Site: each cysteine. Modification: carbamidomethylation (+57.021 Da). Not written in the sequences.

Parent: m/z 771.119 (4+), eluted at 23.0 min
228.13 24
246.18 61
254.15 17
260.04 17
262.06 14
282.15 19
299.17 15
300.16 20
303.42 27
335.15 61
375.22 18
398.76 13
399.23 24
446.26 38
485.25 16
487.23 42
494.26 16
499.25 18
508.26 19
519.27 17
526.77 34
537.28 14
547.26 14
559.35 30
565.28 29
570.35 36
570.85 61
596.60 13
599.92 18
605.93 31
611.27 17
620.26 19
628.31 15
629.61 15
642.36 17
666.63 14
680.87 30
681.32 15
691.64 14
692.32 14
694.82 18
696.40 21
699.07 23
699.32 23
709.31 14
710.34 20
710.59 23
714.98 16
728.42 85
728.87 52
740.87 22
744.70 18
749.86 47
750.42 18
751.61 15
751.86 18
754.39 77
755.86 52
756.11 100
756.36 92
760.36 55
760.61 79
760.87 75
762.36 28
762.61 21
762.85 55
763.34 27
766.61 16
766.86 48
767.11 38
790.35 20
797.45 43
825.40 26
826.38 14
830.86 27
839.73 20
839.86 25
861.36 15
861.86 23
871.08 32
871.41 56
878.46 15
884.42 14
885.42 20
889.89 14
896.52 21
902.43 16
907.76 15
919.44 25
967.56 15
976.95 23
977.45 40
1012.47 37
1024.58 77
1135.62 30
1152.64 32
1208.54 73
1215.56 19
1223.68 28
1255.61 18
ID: EAVQHGK[Carbamyl]AGHADACMDHAQGAVTHLAEVK
Assignment confidence: 75%
Precursor neutral mass: 3080.447 Da
Peak annotations: internal GAV = 228.13 | y2 = 246.18 | b3-H2O = 282.15 | internal AVQ = 299.17 | b3 = 300.16 | y3 = 375.22 | y7++ = 399.23 | y4 = 446.26 | a5 = 537.28 | b5-H2O = 547.26 | y5 = 559.35 | b5 = 565.28 | b17+++ = 620.26 | y13++ = 680.87 | y6 = 696.40 | prec-H2O++++ = 766.61 | prec-NH3++++ = 766.86 | prec-NH3++++ iso1 = 767.11 | y7 = 797.45 | y24+++ = 839.73 | b16++ = 861.36 | b16++ iso1 = 861.86 | y25+++ = 885.42 | y8 = 896.52 | y17++ = 919.44 | y9 = 967.56 | y18++ = 976.95 | y18++ iso1 = 977.45 | y19++ = 1012.47 | y10 = 1024.58 | y11-NH3 = 1135.62 | y11 = 1152.64 | y12 = 1223.68

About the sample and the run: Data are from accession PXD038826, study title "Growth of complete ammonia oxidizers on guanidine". The sample comes from Candidatus Nitrospira inopinata. Digestion: trypsin. Acquisition details: instrument Q Exactive HF, fragmentation HCD.